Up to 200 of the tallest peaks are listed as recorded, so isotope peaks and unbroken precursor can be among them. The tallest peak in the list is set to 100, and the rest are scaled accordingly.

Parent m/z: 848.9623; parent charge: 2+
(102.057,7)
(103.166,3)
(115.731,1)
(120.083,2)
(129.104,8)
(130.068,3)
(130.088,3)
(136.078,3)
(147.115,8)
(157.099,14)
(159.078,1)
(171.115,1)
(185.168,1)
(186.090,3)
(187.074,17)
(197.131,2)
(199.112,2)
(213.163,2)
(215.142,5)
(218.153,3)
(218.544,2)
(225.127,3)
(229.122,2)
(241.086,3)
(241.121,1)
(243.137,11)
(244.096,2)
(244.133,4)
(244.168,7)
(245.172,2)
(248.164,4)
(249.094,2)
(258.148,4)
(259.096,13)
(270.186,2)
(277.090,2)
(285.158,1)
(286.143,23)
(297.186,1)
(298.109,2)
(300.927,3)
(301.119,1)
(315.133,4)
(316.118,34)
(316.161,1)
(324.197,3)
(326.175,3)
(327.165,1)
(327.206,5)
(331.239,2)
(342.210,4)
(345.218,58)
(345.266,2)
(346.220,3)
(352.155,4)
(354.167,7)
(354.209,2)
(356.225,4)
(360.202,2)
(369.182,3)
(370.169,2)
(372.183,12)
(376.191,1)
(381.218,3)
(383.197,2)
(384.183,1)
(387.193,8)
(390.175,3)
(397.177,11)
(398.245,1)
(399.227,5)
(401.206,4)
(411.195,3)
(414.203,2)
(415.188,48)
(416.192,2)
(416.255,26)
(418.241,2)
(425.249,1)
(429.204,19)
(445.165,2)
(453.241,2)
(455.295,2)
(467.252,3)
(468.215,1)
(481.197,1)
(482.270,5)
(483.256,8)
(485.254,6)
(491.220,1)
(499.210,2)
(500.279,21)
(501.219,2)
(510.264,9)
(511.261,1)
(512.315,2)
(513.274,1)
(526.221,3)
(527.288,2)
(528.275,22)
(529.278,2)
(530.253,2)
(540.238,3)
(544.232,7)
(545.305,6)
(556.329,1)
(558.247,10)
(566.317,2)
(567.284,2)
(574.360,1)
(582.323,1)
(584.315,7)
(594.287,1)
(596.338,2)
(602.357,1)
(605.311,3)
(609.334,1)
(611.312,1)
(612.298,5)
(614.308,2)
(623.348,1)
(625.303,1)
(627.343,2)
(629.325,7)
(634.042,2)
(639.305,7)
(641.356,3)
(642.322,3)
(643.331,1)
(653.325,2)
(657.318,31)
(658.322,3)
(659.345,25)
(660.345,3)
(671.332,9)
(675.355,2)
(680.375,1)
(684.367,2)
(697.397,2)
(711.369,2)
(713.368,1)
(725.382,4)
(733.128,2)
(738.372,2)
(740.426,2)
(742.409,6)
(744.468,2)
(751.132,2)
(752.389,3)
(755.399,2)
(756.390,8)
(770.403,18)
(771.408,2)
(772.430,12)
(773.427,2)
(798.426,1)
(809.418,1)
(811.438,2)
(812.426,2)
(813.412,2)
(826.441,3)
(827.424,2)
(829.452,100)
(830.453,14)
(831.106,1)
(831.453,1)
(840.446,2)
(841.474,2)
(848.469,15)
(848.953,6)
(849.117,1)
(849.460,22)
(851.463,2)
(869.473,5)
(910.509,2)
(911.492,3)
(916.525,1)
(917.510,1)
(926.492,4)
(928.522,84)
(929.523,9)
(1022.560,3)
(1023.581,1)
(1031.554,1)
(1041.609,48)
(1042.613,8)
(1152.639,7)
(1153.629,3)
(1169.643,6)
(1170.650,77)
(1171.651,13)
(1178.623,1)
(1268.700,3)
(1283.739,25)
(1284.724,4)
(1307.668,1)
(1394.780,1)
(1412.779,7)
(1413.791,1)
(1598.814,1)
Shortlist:
1) NADKVFYDGLGSVIAK [fairly confident, 90%]
Modified residues: none; Chemical formula: C77H121N19O24; Calculated monoisotopic mass: 1695.8832 Da; Bonds covered: 10 of 15; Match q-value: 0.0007; Source protein: M42 family metallopeptidase (RAK27_07355, A0AAW9JV50); Position in protein: 36-51; Stretches of unproven order: N1-A2, Y7-D8, G9-L10, G11-V13
Explained peaks:
mz,ion
120.08,imm. F
129.10,y1-H2O
130.09,y1-NH3
136.08,imm. Y
147.12,y1
186.09,b2
218.15,y2
301.12,b3
331.24,y3
411.20,b4-H2O
429.20,b4
468.22,b8-H2O^2
510.26,b5-H2O
528.28,b5
529.28,b5 13C
574.36,y6
625.30,b12-H2O^2
675.36,b6
744.47,y8
840.45,precursor-NH3^2
841.47,y9-H2O
848.95,precursor^2
1022.56,y10
1169.64,y11
1268.70,y12
Apparently also in the isolation window: VGEEIEIVGINEAPTK, 2+, precursor 849.46. Ions: b2 157.10, y2 248.16, b3 286.14, y3 345.22, b4 415.19, y4 416.26, b6 657.32, y6 659.35, b7 770.40, y7 772.43, y8 829.45, b8 869.47, b9 926.49, y9 928.52, y10 1041.61, b11 1153.63, y11 1170.65, y12 1283.74, y13 1412.78

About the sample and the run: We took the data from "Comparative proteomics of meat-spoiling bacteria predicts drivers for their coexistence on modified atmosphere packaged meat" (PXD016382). Sample details: material: bacterial cells; medium: meat simulation medium; time: exponential growth phase. Digestion of the proteins employed trypsin. Which instrument and fragmentation? Q Exactive HF-X and HCD.